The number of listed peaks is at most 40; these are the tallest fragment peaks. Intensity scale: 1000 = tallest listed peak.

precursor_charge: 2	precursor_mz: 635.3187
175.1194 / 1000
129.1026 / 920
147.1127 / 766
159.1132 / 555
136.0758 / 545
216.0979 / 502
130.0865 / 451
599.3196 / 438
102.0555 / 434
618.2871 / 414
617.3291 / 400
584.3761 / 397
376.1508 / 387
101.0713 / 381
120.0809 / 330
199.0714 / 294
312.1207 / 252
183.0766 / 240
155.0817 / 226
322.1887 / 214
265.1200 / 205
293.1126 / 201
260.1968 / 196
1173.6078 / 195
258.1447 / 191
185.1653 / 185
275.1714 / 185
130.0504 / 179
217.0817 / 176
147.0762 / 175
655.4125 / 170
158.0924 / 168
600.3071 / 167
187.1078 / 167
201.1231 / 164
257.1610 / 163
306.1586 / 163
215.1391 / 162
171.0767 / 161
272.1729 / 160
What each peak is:
147.1127 y1 +K
275.1714 y2 +Q
584.3761 y5 +PLV
655.4125 y6 +A
183.0766 b2 +[-17.0265]-QA
312.1207 b3 +E
129.1026 y1-18
130.0865 y1-17
257.1610 y2-18
258.1447 y2-17
155.0817 a2
101.0713 imm Q
102.0555 imm E
Peptide matches:
1) [-17.0265]-QAESSEAPLVQK (prob. 99%)
PTMs: cyclisation to pyroglutamate on the N-terminus
Chemical formula: C54H88N14O21
Theoretical neutral mass: 1268.6248 Da
Precursor error: -1.6 ppm
Matched intensity: 38%
Cleavages seen: 6 of 11
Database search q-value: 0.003
Taxon: Homo sapiens
Observed mass: 1268.623 Da
Order not shown by the fragments: Q1-A2, S4-E6, P8-V10

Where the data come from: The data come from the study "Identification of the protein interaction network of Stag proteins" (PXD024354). Taxonomy: Homo sapiens. The study maps chromatin-bound STAG1 (SA1) interaction partners in HCT116 cells with and without acute auxin-induced RAD21 (cohesin) degradation. SA1 immunoprecipitations from untreated, auxin-treated, control siRNA and SA1 siRNA cells, plus IgG mock pulldowns, were compared by label-free quantification in three biological replicates. Sample conditions: strain: HCT116 RAD21-mAID-mClover OsTIR1; material: chromatin-bound protein immunoprecipitate. Proteins were proteolysed with trypsin. MS used: Q Exactive. Fragment peaks have been charge-reduced to 1+ wherever their charge could be determined.